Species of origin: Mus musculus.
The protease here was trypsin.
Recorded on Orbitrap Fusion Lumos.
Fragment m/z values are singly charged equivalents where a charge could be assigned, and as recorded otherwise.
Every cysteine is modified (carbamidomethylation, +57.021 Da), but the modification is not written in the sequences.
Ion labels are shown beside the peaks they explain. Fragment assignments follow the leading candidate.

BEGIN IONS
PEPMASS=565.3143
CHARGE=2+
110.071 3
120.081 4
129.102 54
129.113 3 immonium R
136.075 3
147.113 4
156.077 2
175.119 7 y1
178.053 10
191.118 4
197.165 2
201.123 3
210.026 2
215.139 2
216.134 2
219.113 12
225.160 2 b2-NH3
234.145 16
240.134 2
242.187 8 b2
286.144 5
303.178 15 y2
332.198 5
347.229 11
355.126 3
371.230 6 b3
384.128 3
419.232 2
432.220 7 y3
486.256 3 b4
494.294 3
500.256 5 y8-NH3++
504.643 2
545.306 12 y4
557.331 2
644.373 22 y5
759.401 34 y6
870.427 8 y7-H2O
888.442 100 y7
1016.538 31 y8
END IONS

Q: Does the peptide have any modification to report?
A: None to report.

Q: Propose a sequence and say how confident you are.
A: LKEDVLEQR (99%)